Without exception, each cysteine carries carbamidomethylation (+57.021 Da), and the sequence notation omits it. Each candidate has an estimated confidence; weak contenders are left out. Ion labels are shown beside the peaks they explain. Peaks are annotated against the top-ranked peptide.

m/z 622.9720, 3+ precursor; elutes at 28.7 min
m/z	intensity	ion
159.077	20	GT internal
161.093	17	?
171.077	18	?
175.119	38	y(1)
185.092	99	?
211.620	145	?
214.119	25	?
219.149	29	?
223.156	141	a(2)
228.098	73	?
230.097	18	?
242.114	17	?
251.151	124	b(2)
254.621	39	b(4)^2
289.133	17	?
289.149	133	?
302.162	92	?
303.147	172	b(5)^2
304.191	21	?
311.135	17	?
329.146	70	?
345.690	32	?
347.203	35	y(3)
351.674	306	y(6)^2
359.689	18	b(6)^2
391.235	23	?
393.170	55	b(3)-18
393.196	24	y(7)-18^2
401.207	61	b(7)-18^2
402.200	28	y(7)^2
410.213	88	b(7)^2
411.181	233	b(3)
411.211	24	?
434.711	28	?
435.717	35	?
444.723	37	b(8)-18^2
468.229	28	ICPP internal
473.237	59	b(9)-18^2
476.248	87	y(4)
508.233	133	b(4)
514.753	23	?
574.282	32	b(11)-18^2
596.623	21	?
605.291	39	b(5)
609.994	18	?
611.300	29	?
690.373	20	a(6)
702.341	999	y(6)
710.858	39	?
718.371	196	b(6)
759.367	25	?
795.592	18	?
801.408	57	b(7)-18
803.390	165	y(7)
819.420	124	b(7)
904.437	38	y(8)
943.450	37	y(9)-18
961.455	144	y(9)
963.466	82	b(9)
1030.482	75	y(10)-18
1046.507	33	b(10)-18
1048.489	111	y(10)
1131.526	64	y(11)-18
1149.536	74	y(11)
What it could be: {"HICPPLTSGTTPEEATR": "99%"}
PTMs: only the fixed ones | Molecular formula: C78H127N23O28S | Monoisotopic mass: 1865.8942 Da | Error: +0.0 ppm | Backbone bonds with an ion: 13 of 16 | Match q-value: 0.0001

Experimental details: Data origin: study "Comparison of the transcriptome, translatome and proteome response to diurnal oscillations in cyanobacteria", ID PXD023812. Sample from Synechocystis sp. PCC 6803 substr. GT-I. The sample: strain: PCC 6803 substrain GT-I; material: cells; medium: BG-11; setting: turbidostat photobioreactor, artificial day-night light regime, 7% CO2. Digestion enzyme: trypsin. These are HCD spectra acquired on Q Exactive HF.